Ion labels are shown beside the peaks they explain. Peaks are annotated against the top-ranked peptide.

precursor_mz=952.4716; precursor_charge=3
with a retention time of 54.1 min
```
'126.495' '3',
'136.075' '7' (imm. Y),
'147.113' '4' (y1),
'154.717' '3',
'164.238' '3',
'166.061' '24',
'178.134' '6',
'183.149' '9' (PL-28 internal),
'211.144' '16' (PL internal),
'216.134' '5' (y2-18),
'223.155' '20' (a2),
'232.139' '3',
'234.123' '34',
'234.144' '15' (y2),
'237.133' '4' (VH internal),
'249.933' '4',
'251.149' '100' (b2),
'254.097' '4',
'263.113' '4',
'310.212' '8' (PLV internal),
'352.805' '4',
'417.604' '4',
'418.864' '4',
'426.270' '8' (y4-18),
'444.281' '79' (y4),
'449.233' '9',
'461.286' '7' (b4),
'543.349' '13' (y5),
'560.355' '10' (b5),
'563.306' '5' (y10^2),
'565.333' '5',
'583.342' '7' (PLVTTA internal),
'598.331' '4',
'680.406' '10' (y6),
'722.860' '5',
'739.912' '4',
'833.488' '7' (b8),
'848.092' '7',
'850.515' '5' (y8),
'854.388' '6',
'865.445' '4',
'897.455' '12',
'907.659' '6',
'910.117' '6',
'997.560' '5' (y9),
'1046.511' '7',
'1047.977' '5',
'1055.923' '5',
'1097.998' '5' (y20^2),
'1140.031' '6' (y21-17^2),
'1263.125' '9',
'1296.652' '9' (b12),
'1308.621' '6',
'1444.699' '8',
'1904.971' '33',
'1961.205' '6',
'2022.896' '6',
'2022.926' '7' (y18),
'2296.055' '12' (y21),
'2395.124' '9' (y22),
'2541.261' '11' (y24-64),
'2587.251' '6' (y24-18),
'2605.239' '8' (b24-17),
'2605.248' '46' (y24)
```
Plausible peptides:
#1 LHPLVTTAYNADFDGDQM(+15.99)AVHVPLSK	98%
Modifications: oxidation on M18
Chemical formula: C127H195N33O40S
Theoretical neutral mass: 2854.3960 Da
Precursor error: -1.1 ppm
Bond coverage: 14 of 25
Residues the ladder does not order: L1-H2, P3-L4, T7-A8, Y9-D12, F13-D16, A19-V20, P23-L24

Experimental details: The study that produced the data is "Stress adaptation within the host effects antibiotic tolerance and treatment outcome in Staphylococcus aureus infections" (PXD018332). The sample was obtained from Staphylococcus aureus. Sample details: extract: insoluble protein fraction, trypsin digest. Peptides were generated by digestion with trypsin. The spectra were recorded on Q Exactive.